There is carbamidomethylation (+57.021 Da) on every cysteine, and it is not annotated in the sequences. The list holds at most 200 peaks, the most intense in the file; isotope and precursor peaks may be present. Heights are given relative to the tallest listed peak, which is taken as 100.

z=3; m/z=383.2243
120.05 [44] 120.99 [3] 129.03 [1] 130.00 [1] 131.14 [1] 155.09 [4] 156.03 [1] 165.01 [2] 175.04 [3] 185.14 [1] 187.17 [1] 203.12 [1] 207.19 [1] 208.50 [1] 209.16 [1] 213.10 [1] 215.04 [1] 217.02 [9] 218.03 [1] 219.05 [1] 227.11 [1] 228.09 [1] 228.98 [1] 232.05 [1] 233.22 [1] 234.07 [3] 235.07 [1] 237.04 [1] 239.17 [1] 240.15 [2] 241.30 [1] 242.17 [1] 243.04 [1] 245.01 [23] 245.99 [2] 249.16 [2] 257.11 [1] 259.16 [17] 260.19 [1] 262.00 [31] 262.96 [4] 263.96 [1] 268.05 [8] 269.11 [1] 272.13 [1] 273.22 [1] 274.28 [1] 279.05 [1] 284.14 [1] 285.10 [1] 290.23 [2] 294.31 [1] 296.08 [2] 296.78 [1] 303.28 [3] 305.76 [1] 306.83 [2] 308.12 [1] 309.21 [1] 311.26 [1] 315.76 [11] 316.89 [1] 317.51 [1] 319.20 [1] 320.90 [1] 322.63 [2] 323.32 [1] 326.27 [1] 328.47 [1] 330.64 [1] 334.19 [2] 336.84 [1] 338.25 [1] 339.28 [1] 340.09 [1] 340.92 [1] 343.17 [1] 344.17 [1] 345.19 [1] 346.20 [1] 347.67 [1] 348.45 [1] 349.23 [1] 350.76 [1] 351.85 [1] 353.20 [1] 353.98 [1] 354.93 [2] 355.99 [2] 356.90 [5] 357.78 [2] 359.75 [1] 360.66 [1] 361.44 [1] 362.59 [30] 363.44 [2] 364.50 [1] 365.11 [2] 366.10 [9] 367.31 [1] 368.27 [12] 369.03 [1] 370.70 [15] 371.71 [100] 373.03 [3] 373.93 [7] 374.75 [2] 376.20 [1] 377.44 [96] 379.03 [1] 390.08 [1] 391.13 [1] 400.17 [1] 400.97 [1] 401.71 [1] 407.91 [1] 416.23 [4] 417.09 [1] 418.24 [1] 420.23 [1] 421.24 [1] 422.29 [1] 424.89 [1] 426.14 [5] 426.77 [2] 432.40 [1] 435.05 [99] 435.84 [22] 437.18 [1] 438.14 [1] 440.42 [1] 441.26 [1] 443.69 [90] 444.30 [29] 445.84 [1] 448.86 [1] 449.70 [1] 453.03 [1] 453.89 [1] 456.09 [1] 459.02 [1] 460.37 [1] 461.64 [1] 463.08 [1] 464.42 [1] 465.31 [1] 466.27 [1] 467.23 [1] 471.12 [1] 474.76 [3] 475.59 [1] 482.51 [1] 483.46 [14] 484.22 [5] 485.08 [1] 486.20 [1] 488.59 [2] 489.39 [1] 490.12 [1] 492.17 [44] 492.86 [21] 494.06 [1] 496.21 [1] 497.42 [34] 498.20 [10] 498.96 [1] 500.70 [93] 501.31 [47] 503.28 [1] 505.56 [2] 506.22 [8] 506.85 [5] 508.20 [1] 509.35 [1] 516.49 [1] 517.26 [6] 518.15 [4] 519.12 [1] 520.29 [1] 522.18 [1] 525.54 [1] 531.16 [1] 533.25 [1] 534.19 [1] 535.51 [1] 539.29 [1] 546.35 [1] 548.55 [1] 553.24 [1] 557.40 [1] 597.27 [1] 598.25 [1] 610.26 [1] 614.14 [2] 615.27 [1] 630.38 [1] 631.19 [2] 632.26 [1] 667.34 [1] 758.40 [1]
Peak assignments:
y_1 +R 175.04
y_2 +K 303.28
y_3 +L 416.23
y_4 +T 517.26
y_4++ 259.16
y_5++ +L 315.76
y_7++ +QQ 443.69
y_8++ +N 500.70
b_2 +FN 262.00
b_5 +QQL 631.19
y_6-H2O++ 370.70
b_2-NH3 245.01
a_2 234.07
precursor-H2O+++ 377.44
imm F 120.05
y_3 isotope 417.09
b_5 isotope 632.26
Putative peptide: FNQQLTLKR
Match confidence: 99%
PTMs: none
Molecular formula: C51H86N16O14
Monoisotopic mass: 1146.6509 Da
Error: +0.1 ppm
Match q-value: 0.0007
Neutral mass: 1146.651 Da
Termini: one end was not made by the enzyme
Residues whose order the peaks leave open: none

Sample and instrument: Peptides were fragmented with CID and the spectra were recorded on Orbitrap Fusion ETD. MS2 resolution: low (0.5 m/z tolerance). Source: synthetic peptides.